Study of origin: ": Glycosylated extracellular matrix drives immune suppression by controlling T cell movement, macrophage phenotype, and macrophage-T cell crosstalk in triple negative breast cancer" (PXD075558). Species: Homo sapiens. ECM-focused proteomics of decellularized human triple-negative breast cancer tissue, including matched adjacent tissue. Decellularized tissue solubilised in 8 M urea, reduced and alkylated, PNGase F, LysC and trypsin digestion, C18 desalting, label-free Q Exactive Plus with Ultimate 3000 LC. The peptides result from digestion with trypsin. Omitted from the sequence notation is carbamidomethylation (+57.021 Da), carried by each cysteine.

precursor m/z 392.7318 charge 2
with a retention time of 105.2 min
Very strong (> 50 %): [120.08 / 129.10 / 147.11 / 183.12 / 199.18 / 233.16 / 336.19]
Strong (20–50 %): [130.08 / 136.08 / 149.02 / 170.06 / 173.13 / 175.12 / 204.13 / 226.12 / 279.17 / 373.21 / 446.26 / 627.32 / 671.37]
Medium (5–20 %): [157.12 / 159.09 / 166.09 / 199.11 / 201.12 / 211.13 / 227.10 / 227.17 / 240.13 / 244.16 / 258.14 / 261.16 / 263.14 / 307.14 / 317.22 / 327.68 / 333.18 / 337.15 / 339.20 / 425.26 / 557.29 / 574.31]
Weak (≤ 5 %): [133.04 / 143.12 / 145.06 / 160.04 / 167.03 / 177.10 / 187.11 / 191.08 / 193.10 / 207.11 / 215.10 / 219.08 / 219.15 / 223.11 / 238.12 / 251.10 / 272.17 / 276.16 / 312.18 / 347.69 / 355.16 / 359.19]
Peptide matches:
1. LPQLGEK: 99%
Molecular formula: C35H61N9O11
Matched intensity: 28%
Source protein: Cell cycle and apoptosis regulator protein 2 (CCAR2, Q8N163)
Protein positions: 87-93
Precursor neutral mass: 783.449 Da
Stretches of unproven order: none
Identified fragments: y_1-18 at 129.10 | y_1-17 at 130.08 | y_1 at 147.11 | y_2-18 at 258.14 | y_2 at 276.16 | y_6-17^2 at 327.68 | y_3 at 333.18 | y_6^2 at 336.19 | b_3 at 339.20 | y_4 at 446.26 | y_5-17 at 557.29 | y_5 at 574.31 | y_6 at 671.37